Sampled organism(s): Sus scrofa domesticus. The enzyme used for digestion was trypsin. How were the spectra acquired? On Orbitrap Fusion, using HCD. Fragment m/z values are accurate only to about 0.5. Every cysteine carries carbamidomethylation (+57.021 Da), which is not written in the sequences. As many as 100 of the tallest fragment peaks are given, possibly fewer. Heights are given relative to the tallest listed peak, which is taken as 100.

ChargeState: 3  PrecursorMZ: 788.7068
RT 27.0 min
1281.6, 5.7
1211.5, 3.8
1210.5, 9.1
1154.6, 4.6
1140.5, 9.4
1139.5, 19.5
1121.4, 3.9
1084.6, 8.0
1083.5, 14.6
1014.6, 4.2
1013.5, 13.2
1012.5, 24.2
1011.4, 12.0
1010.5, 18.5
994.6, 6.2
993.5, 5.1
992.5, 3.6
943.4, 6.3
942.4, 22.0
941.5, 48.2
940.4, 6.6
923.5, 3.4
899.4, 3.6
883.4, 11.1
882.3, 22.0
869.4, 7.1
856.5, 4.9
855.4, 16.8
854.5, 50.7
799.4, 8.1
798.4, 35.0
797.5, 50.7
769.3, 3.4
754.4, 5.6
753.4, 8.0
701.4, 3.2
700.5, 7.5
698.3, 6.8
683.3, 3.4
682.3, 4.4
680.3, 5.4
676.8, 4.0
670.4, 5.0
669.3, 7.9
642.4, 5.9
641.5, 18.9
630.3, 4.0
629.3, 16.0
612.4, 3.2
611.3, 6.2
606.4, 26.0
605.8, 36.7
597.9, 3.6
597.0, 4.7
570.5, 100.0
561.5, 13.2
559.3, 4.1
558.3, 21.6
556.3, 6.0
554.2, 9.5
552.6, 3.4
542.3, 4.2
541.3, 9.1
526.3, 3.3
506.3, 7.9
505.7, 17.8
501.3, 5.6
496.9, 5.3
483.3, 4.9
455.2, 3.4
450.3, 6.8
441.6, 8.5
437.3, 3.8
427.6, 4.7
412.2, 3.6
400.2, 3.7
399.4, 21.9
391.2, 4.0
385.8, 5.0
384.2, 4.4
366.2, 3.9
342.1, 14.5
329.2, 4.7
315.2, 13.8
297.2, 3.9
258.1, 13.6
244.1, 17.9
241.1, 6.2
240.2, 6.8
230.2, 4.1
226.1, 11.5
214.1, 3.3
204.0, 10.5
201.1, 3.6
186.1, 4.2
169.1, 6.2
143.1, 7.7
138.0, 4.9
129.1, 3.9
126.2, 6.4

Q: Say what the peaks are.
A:
m/z 244.1: y2 +PK
m/z 315.2: y3 +A
m/z 501.3: y5 +GE
m/z 558.3: y6 +G
m/z 629.3: y7 +A
m/z 700.5: y8 +A
m/z 797.5: y9 +P
m/z 399.4: y9++
m/z 854.5: y10 +G
m/z 941.5: y11 +S
m/z 1012.5: y12 +A
m/z 1083.5: y13 +A
m/z 1154.6: y14 +A
m/z 899.4: y20++
m/z 342.1: b3 +(-17.03)-QET
m/z 753.4: b7
m/z 882.3: b8 +E
m/z 441.6: b8++
m/z 1010.5: b9 +Q
m/z 505.7: b9++
m/z 1139.5: b10 +E
m/z 570.5: b10++
m/z 1210.5: b11 +A
m/z 605.8: b11++
m/z 1281.6: b12 +A
m/z 641.5: b12++
m/z 676.8: b13++ +A
m/z 129.1: y1-H2O
m/z 226.1: y2-H2O
m/z 483.3: y5-H2O
m/z 541.3: y6-NH3
m/z 611.3: y7-H2O
m/z 992.5: b9-H2O
m/z 559.3: y6 M+1
m/z 630.3: y7 M+1
m/z 701.4: y8 M+1
m/z 855.4: y10 M+1
m/z 883.4: b8 M+1
m/z 942.4: y11 M+1
m/z 1011.4: b9 M+1
m/z 1013.5: y12 M+1
m/z 1084.6: y13 M+1
m/z 1140.5: b10 M+1
m/z 1211.5: b11 M+1

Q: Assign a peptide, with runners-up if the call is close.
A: (-17.03)-QETPKDAEQEAAAASGPAAGGEAPK
Probability correct: 0.99
Not ruled out: none found

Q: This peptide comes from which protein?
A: Brain abundant membrane attached signal protein 1 (BASP1, A0A8D0PSH7), residues 101 to 125.

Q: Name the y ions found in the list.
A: y2, y3, y5, y6, y7, y8, y9, y10, y11, y12, y13, y14 and y20.

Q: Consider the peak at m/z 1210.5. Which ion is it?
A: m/z 1210.5 is labelled b11, which refers to the first 11 residues (QETPKDAEQEA), charge 1+.

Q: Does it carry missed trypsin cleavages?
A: The number of missed sites is 1: after K5.